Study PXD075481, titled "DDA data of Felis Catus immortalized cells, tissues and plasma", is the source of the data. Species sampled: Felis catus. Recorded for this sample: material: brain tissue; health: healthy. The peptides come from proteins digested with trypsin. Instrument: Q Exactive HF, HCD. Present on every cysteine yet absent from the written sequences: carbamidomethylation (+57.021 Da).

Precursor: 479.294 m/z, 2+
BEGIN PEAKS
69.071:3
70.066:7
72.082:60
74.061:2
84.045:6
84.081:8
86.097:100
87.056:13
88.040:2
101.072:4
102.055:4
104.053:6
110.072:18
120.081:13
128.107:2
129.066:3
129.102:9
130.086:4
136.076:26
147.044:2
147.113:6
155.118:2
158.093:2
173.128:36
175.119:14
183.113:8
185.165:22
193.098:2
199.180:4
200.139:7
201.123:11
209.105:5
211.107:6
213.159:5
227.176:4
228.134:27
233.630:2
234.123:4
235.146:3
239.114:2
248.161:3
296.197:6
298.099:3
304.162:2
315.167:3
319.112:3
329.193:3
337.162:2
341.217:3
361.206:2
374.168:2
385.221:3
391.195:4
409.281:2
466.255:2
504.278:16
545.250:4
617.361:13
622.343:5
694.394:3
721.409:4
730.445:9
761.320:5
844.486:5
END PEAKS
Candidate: INIILSER
Posterior probability: 99%
Also possible: -
Mods: none; Molecular formula: C42H76N12O13; Monoisotopic mass: 956.5655 Da; Explained intensity: 41%; Backbone bonds with an ion: 7 of 7; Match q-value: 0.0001; Source protein: NIF3-like protein 1 (NIF3L1, A0ABI7ZZB8); Location: 361-368; Observed mass: 956.573 Da
Ion assignments:
84.045 → Imm-E-H2O
86.097 → Imm-L/I
87.056 → Imm-N
102.055 → Imm-E
158.093 → y1-NH3
175.119 → y1
200.139 → a2
211.107 → b2-NH3
228.134 → b2
304.162 → y2
341.217 → b3
374.168 → y3-NH3
391.195 → y3
504.278 → y4
617.361 → y5
730.445 → y6
844.486 → y7
Looks chimeric with: AGNNMLLVGVHGPR (3+, m/z 478.93): b2 129.066, y3 329.193, y4 466.255, y6 622.343, y7 721.409